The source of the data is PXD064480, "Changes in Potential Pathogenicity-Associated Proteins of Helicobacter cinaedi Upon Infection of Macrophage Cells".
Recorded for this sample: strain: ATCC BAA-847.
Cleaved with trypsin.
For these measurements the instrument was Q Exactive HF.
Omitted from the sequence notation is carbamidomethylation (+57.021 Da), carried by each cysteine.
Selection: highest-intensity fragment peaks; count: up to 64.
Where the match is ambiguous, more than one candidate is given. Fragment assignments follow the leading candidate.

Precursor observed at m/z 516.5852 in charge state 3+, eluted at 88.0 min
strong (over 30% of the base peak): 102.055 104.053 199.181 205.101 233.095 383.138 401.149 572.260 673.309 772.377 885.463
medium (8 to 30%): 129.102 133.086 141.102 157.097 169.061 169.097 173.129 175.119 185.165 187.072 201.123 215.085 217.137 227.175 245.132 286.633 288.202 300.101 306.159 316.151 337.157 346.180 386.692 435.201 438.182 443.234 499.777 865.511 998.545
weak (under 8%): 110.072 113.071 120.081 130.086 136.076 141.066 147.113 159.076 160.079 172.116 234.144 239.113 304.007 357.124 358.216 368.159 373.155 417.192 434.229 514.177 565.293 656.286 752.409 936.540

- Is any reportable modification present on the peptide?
  No, none.

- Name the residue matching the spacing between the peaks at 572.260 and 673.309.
  The difference is 101.049, which corresponds to threonine (T), residue mass 101.048.

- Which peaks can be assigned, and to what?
  175.119 = y1 +R; 306.159 = y2 +M; 435.201 = y3 +E; 572.260 = y4 +H; 286.633 = y4++; 673.309 = y5 +T; 337.157 = y5++; 772.377 = y6 +V; 386.692 = y6++; 885.463 = y7 +I; 443.234 = y7++; 998.545 = y8 +L; 499.777 = y8++; 565.293 = y9++ +M; 187.072 = b2 +EG; 417.192 = y3-H2O; 656.286 = y5-NH3; 434.229 = y7-H2O++; 169.061 = b2-H2O; 300.101 = b3-H2O; 401.149 = b4-H2O; 102.055 = a1; 159.076 = a2; 173.129 = internal-VT-CO; 199.181 = internal-LI-CO; 201.123 = internal-VT; 205.101 = internal-MT-CO; 215.085 = internal-MT-H2O; 217.137 = internal-ML-CO; 227.175 = internal-LI; 233.095 = internal-MT; 239.113 = internal-TH; 245.132 = internal-ML; 346.180 = internal-TML; 358.216 = internal-MLI; 368.159 = internal-THE; 104.053 = imm(M); 110.072 = imm(H)

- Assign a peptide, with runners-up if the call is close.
  EGMTMLIVTHEMR
Reliability: near certain, 99%
Next best: -

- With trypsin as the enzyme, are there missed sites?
  Zero missed sites.